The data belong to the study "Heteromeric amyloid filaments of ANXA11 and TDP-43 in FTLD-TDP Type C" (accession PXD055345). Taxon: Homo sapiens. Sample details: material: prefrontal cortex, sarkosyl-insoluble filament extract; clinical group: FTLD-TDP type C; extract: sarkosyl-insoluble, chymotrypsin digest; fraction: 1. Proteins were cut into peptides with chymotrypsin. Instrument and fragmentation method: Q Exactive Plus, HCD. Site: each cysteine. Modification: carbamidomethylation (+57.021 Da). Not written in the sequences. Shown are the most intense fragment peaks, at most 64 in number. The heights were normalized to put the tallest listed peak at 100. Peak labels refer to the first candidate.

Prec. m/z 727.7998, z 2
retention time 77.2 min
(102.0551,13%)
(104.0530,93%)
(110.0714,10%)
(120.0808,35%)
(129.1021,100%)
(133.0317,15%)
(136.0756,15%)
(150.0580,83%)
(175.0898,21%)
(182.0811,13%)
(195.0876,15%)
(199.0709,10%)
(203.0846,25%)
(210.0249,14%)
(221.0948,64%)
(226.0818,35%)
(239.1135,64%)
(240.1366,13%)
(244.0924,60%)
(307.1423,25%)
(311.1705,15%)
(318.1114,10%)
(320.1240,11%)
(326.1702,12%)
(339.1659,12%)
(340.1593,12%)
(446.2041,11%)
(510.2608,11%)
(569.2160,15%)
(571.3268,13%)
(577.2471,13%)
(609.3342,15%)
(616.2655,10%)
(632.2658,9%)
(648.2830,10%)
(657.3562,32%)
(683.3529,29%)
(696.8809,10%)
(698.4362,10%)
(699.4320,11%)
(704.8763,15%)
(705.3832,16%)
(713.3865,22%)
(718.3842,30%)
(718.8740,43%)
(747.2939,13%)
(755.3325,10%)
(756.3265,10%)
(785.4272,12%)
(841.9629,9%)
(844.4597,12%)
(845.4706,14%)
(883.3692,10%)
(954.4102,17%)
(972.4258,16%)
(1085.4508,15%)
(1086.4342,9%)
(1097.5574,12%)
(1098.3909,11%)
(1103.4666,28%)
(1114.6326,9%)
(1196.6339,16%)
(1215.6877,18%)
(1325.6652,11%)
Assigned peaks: y1 150.0580, y2 221.0948, b2 244.0924, b9 972.4258, b10 1103.4666, y2-H2O 203.0846, b2-H2O 226.0818, b3-H2O 339.1659, b5-H2O 569.2160, b8-H2O 883.3692, b9-H2O 954.4102, b10-H2O 1085.4508, b10-NH3 1086.4342, a1 102.0551, int. DAM 318.1114, int. KDAM 446.2041, Imm-M 104.0530
ID: ENIDDAKDAMMAM (confidence 90%)
Modified residues: none
Monoisotopic mass: 1453.5887 Da
Precursor mass error: -2.5 ppm
Matched intensity: 38%
Cleavages seen: 5 of 12
Source protein: Cold-inducible RNA-binding protein (CIRBP, Q14011)
Location: 55-67
Cleavage: one end was not made by the enzyme
Order not shown by the fragments: E1-N2, I3-A9